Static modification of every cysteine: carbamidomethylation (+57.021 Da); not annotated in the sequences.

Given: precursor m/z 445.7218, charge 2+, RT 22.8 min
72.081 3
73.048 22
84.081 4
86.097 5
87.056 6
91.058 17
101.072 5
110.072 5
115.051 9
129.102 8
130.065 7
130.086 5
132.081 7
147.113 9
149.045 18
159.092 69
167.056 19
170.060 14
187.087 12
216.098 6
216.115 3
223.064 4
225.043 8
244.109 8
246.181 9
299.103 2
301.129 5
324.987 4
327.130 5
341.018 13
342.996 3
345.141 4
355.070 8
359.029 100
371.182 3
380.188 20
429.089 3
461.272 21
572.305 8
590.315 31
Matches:
1. GGWESQVK | 99%
Modified residues: none | Chemical formula: C39H59N11O13 | Explained intensity: 43% | Source protein: Leu/Ile/Val/Thr-binding protein putative signal peptide (FRAAL1482, Q0RQN5) | Taxon: Frankia alni
Ion assignments:
72.081 3 immonium V
73.048 22 ?
84.081 4 immonium K-NH3
86.097 5 ?
87.056 6 a2
91.058 17 ?
101.072 5 immonium Q
110.072 5 ?
115.051 9 b2
129.102 8 y1-H2O
130.065 7 ?
130.086 5 y1-NH3
132.081 7 ?
147.113 9 y1
149.045 18 ?
159.092 69 immonium W
167.056 19 ?
170.060 14 ?
187.087 12 ?
216.098 6 ?
216.115 3 ?
223.064 4 ?
225.043 8 ?
244.109 8 ?
246.181 9 y2
299.103 2 ?
301.129 5 b3
324.987 4 ?
327.130 5 int. ESQ-H2O
341.018 13 ?
342.996 3 ?
345.141 4 int. ESQ
355.070 8 ?
359.029 100 ?
371.182 3 ?
380.188 20 y6-NH3++
429.089 3 ?
461.272 21 y4
572.305 8 y5-H2O
590.315 31 y5

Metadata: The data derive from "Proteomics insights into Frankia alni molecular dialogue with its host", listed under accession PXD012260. The origin of the sample is Frankia alni ACN14a. For digestion, trypsin was used. Mass spectrometer: Q Exactive.